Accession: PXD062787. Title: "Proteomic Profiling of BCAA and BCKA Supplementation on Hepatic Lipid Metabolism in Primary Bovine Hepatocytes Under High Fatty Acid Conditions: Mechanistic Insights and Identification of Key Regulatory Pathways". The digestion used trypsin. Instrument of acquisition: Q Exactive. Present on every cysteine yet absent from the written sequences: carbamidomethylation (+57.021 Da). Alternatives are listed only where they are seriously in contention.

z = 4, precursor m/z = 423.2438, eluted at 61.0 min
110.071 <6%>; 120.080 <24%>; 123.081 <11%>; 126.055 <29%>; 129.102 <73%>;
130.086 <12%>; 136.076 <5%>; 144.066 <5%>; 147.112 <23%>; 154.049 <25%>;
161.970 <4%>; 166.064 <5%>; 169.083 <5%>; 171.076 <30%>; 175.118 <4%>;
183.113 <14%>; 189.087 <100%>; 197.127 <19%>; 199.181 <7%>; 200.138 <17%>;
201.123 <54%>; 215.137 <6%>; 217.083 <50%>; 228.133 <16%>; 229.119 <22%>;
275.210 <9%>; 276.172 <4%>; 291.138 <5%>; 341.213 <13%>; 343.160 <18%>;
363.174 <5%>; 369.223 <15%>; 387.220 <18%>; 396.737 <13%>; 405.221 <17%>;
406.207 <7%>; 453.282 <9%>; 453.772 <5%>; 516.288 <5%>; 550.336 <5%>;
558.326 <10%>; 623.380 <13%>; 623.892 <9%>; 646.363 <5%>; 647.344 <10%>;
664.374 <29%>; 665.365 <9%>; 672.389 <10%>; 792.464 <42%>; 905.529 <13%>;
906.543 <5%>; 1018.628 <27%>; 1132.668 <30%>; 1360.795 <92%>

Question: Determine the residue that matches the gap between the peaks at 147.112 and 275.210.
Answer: The residue matching the gap of 128.098 is lysine (K), residue mass 128.095.

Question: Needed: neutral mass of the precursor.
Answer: Neutral mass = 4 × (m/z − 1.00728) = 1688.946 Da.

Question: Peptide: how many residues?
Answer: Its length is 14 residues.

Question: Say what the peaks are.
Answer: y1 147.112; y2 275.210; y4 550.336; y5 664.374; y6 792.464; y6 2+ 396.737; y7 2+ 453.282; y8 1018.628; y9 1132.668; y10 2+ 623.380; y11 1360.795; y12 4+ 369.223; b2 217.083; y1-H2O 129.102; y1-NH3 130.086; y5-NH3 647.344; y9-NH3 2+ 558.326; y11-NH3 2+ 672.389; a2 189.087; internal LN-CO 200.138; internal ID-CO 201.123; internal LN 228.133; internal ID 229.119; internal FK 276.172; internal DLN 343.160; imm(F) 120.080

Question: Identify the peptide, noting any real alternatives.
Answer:
#1 SEIDLNLIKNQFKK (confidence 0.99)